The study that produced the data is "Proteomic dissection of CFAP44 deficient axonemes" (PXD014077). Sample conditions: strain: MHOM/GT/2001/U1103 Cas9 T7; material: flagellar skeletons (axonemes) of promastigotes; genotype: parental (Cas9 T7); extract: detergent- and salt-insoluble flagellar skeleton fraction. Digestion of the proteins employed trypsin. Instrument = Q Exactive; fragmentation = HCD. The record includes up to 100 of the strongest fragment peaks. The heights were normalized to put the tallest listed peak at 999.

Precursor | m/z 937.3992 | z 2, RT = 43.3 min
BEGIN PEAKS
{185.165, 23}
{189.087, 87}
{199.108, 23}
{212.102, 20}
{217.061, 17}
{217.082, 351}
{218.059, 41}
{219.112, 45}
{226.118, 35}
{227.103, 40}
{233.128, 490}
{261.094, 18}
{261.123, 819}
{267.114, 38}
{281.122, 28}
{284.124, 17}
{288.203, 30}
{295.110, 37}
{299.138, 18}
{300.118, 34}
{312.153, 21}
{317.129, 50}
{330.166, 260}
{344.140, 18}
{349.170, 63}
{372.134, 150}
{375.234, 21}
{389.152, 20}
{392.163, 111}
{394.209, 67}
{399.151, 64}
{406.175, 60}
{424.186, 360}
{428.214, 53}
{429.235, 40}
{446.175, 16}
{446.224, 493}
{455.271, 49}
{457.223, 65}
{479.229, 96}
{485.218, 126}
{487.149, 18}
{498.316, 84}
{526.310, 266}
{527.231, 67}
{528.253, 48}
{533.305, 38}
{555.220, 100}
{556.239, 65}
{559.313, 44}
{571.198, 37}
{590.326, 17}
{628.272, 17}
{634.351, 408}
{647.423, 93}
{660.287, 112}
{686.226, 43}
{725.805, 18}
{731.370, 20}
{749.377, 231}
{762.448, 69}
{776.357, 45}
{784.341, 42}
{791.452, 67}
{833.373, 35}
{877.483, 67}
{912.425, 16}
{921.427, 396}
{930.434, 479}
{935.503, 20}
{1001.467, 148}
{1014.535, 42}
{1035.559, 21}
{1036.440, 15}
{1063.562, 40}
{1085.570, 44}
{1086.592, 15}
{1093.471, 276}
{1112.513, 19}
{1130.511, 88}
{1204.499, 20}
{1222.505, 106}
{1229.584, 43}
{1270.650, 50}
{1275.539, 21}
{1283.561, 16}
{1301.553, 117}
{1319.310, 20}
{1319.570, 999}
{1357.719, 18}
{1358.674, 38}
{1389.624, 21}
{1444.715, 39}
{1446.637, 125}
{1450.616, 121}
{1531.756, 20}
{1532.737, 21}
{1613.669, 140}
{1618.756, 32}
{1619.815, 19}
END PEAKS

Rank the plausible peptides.
1) YPYMPEGDGDDTGTSLR: 99%

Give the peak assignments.
288.203 → y2
375.234 → y3
533.305 → y5
634.351 → y6
749.377 → y7
921.427 → y9
1036.440 → y10
1093.471 → y11
1222.505 → y12
1319.570 → y13
660.287 → y13^2
1450.616 → y14
725.805 → y14^2
1613.669 → y15
261.123 → b2
424.186 → b3
555.220 → b4
731.370 → y7-18
1204.499 → y12-18
1301.553 → y13-18
406.175 → b3-18
233.128 → a2
527.231 → a4
189.087 → TS internal
199.108 → PE-28 internal
227.103 → PE internal
267.114 → YM-28 internal
284.124 → PEG internal
295.110 → YM internal
392.163 → PYM internal
399.151 → PEGD internal
571.198 → PEGDGD internal
Likely interfering peptide: SELVGC[+57.0215]VEAPGGC[+57.0215]IPSDK (2+), giving b2 217.082, b3 330.166, y3 349.170, b4 429.235, y4 446.224, y7 776.357, y9 930.434, y10 1001.467, y11 1130.511, y12 1229.584, y14 1446.637